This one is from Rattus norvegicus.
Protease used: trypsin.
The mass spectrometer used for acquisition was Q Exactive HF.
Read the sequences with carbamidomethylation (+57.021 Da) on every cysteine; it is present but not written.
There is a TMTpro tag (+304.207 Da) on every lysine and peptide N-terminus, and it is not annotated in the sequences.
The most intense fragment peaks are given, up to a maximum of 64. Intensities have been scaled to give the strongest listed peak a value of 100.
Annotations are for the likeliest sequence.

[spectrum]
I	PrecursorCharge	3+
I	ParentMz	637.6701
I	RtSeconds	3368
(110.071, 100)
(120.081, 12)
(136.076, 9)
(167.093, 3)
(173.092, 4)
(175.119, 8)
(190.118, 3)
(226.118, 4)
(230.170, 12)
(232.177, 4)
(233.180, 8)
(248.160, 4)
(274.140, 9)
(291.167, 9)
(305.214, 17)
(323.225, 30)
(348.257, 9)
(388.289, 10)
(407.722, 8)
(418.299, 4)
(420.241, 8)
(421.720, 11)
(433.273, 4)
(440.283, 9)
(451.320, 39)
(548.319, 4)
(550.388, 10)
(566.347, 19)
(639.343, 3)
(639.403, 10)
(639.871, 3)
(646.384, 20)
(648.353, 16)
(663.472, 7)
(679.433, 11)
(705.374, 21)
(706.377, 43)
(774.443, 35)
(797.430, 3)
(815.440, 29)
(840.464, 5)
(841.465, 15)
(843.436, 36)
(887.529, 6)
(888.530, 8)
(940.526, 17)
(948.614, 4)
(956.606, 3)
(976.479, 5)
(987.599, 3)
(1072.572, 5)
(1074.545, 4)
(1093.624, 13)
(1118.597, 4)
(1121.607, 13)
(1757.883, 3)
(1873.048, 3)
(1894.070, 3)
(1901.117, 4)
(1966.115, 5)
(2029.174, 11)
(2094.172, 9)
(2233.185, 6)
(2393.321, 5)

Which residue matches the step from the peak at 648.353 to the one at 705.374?
Delta = 57.021; match: glycine (G) (residue mass 57.021).

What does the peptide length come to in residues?
Length: 11 residues.

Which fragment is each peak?
451.320 → y1+
566.347 → y2+
679.433 → y3+
420.241 → b1+
648.353 → b3+
705.374 → b4+
421.720 → b5++
110.071 → imm H
305.214 → cleaved tag

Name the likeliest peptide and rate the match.
DIDGHMVCLDK
P(correct): 0.99
Lower-ranked matches: none in contention

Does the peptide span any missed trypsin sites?
It has none.

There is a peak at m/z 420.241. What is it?
For m/z 420.241, the assignment is b1+: the first residue (D), charge 1+.

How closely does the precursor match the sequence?
The calculated m/z is 637.6702, so the error is -0.1 ppm.

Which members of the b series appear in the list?
b1, b3, b4 and b5.